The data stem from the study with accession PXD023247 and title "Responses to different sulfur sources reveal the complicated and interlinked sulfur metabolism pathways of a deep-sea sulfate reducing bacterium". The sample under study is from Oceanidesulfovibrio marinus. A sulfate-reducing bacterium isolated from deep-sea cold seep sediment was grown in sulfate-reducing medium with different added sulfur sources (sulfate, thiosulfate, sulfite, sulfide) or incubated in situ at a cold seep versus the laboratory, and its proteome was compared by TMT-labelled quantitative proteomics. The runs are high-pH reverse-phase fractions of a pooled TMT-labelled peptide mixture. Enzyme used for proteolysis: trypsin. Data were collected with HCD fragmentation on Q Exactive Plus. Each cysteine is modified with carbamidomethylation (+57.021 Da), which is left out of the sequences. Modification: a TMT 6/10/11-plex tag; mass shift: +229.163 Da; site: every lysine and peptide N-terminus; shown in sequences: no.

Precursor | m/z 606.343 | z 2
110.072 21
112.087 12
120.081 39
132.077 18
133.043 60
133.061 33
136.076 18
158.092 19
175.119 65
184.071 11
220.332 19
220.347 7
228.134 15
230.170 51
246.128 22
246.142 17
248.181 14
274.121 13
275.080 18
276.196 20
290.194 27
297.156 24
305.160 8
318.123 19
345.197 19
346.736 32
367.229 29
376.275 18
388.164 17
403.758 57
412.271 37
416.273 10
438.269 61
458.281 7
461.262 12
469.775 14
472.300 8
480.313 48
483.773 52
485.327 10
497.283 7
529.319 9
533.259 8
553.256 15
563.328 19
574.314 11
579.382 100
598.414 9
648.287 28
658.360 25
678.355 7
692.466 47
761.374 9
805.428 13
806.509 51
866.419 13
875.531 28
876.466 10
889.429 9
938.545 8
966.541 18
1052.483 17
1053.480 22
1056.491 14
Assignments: y1+ +N at 133.061, y2+ +I at 246.142, b1+ +H at 367.229, b2+ +L at 480.313, b3+ +V at 579.382, b4+ +L at 692.466, b4++ at 346.736, b5+ +N at 806.509, b5++ at 403.758, b6+ +C at 966.541, b6++ at 483.773, y2-H2O+ at 228.134, y3-H2O+ at 388.164, a6+ at 938.545, immonium H at 110.072, immonium C(cam) at 133.043, whole tag at 230.170
Putative IDs: {"HLVLNCIN": "high"}
Molecular formula: C50[13C]4H91N14[15N]O14S | Theoretical neutral mass: 1210.6695 Da | Bond coverage: 7 of 7 | Measured neutral mass: 1210.671 Da | Peptide ends: one end was not made by the enzyme